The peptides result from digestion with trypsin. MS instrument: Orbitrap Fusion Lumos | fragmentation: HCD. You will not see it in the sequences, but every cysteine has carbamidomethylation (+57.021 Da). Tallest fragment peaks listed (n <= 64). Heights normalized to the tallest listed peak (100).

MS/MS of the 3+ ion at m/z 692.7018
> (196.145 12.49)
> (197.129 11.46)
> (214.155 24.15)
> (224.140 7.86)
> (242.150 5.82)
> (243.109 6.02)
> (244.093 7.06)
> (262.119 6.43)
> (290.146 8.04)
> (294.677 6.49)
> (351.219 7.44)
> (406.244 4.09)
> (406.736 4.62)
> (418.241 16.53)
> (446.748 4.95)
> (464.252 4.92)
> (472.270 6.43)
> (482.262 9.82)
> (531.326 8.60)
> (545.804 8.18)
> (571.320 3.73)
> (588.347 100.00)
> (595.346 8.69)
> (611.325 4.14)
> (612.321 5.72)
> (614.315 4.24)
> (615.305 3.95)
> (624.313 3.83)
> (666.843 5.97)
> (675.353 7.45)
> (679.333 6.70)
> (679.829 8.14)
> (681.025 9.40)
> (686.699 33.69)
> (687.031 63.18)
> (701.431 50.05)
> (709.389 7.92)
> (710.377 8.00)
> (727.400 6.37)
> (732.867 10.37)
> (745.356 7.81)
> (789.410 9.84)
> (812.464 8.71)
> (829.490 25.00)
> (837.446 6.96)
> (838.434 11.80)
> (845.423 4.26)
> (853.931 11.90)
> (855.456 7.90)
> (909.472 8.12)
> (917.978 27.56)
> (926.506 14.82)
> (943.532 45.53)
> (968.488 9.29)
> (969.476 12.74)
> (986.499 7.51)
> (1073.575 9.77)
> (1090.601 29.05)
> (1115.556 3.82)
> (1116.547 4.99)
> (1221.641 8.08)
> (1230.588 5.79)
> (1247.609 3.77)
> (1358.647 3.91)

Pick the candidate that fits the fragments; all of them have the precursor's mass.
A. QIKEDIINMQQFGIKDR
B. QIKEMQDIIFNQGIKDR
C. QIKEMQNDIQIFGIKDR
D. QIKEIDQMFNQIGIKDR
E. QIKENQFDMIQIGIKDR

Candidate D. Matched fragment ions of the b and y series: 12 for A, 12 for B, 9 for C, 25 for D and 14 for E.

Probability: 99%
Marked peaks: 214.155 a2; 224.140 b2-18; 242.150 b2; 243.109 int(NQ); 244.093 int(DQ); 262.119 int(FN); 290.146 y2; 294.677 y5^2+; 351.219 y6^2+; 406.244 y7-18^2+; 406.736 y7-17^2+; 418.241 y3; 472.270 y8^2+; 482.262 b4-17; 531.326 y4; 545.804 y9^2+; 571.320 y5-17; 588.347 y5; 595.346 b5-17; 611.325 y10^2+; 612.321 y15^3+; 615.305 b10-18^2+; 624.313 b10^2+; 666.843 y11-17^2+; 675.353 y11^2+; 679.333 b11-18^2+; 679.829 b11-17^2+; 686.699 prec-18^3+; 687.031 prec-17^3+; 701.431 y6; 709.389 b6-18; 710.377 b6-17; 727.400 b6; 732.867 y12^2+; 789.410 y13^2+; 812.464 y7-17; 829.490 y7; 837.446 b7-18; 838.434 b7-17; 845.423 y14-17^2+; 853.931 y14^2+; 855.456 b7; 909.472 y15-17^2+; 917.978 y15^2+; 926.506 y8-17; 943.532 y8; 968.488 b8-18; 969.476 b8-17; 986.499 b8; 1073.575 y9-17; 1090.601 y9; 1115.556 b9-18; 1116.547 b9-17; 1221.641 y10; 1230.588 b10-17; 1247.609 b10; 1358.647 b11-17